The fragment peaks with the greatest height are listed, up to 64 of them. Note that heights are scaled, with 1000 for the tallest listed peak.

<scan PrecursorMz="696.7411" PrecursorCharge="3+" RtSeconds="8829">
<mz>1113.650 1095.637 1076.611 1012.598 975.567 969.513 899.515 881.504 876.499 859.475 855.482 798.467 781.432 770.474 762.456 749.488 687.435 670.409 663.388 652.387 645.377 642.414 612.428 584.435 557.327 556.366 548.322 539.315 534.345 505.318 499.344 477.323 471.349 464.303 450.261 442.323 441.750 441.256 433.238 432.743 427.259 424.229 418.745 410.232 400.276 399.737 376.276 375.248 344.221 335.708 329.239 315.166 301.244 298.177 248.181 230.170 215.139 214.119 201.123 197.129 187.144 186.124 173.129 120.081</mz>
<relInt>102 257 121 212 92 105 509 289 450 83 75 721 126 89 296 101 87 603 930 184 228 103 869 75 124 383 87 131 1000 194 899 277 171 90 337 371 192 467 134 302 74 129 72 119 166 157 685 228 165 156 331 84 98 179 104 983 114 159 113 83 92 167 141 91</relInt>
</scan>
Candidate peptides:
1) (+229.16)-VLGGNQTLTVNVEGTK(+229.16)	firm, 99%
Modified residues: a TMT 6/10/11-plex tag on the N-terminus and a TMT 6/10/11-plex tag on K16
Calculated mass: 2087.1992 Da
Intensity explained: 68%
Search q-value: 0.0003
Protein: Nucleoporin p54 (NUP54, Q7Z3B4)
Location: 216-231
Taxon: Homo sapiens
Measured neutral mass: 2087.201 Da
Identified fragments: 173.13 TV-CO internal | 186.12 VN-CO internal | 187.14 TL-CO internal | 197.13 TL-H2O internal | 201.12 TV internal | 214.12 VN internal | 215.14 TL internal | 230.17 tag ion | 301.24 a1 | 315.17 TVN internal | 329.24 b1 | 376.28 y1 | 442.32 b2 | 471.35 a3 | 477.32 y2 | 499.34 b3 | 534.35 y3 | 556.37 b4 | 642.41 a5 | 645.38 y4-H2O | 663.39 y4 | 670.41 b5 | 762.46 y5 | 770.47 a6 | 798.47 b6 | 859.48 y6-NH3 | 876.50 y6 | 881.50 b7-H2O | 899.52 b7 | 975.57 y7 | 1012.60 b8 | 1076.61 y8 | 1095.64 b9-H2O | 1113.65 b9

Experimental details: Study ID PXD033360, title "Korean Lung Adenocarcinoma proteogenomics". The sample under study is from Homo sapiens. The peptides result from digestion with trypsin. Tandem mass spectra were obtained on Q Exactive by means of HCD fragmentation.